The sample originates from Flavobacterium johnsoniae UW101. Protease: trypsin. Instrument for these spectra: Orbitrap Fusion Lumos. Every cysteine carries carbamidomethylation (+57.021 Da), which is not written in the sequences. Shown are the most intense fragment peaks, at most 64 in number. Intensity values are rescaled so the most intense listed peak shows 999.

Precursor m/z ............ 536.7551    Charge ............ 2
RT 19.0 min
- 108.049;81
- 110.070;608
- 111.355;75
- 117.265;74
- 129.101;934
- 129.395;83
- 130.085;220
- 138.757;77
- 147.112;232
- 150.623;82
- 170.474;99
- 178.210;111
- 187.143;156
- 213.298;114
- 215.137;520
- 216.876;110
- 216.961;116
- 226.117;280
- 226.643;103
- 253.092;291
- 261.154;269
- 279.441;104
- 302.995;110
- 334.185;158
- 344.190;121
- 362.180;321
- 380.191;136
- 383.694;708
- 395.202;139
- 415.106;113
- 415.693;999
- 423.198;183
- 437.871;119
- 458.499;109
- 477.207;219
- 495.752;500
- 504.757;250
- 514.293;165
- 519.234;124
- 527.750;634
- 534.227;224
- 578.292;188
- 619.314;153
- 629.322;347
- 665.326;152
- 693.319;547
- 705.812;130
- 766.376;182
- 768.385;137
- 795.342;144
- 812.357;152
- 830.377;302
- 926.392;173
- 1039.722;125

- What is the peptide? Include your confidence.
  ELHDGIM[+15.9949]NK
Probability correct: 99%

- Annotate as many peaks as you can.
  imm H at 110.070; y1-H2O at 129.101; y1-NH3 at 130.085; y1 at 147.112; a2 at 215.137; HD internal at 253.092; y2 at 261.154; y3-CH4SO at 344.190; b3-H2O at 362.180; b3 at 380.191; y7-CH4SO^2 at 383.694; y7^2 at 415.693; LHDG internal at 423.198; b4-H2O at 477.207; prec-CH4SO^2 at 504.757; y5-CH4SO at 514.293; prec-H2O^2 at 527.750; b5-H2O at 534.227; y5 at 578.292; y6-CH4SO at 629.322; b6 at 665.326; y6 at 693.319; y7-CH4SO at 766.376; b7 at 812.357; y7 at 830.377; b8 at 926.392

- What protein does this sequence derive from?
  histidine kinase (Fjoh_2085, A5FI60), residues 482 to 490.

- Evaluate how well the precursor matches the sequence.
  Using the theoretical m/z of 536.7582, one obtains an error of -5.8 ppm.